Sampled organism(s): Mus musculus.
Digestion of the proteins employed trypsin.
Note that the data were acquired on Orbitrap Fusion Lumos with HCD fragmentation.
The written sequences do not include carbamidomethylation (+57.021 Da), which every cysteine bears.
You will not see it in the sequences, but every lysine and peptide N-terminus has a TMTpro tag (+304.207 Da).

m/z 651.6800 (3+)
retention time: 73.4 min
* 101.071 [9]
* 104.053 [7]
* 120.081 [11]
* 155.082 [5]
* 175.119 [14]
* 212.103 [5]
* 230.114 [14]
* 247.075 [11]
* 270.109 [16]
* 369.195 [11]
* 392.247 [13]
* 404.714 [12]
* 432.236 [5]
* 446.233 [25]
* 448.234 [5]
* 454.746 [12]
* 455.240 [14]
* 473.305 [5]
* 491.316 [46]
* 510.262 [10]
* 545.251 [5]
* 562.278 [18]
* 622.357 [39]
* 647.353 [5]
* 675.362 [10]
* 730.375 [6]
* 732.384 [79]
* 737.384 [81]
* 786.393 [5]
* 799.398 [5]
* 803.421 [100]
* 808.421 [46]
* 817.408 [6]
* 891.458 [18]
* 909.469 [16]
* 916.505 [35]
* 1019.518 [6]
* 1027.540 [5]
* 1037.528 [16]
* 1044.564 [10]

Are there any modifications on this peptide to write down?
No, none.

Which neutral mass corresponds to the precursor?
Taking the proton mass 1.00728 off the m/z and then multiplying by 3 gives 1952.018 Da.

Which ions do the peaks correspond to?
175.119 = y1 +R, 448.234 = y3 +CL, 562.278 = y4 +N, 675.362 = y5 +L, 732.384 = y6 +G, 803.421 = y7 +A, 916.505 = y8 +I, 1044.564 = y9 +Q, 392.247 = b1 +S, 491.316 = b2 +V, 622.357 = b3 +M, 737.384 = b4 +D, 808.421 = b5 +A, 909.469 = b6 +T, 1037.528 = b7 +Q, 545.251 = y4-NH3, 786.393 = y7-NH3, 1027.540 = y9-NH3, 473.305 = b2-H2O, 891.458 = b6-H2O, 1019.518 = b7-H2O, 212.103 = int. TQ-H2O, 230.114 = int. TQ, 247.075 = int. MD, 101.071 = immonium Q, 104.053 = immonium M

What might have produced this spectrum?
SVMDATQIAGLNCLR (near certain, 99%)

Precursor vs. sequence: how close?
We calculate m/z 651.6787, so the error is +1.9 ppm.

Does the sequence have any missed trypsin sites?
None.

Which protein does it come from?
Heat shock 70 kDa protein 4 (Hspa4, Q61316), residues 155 to 169.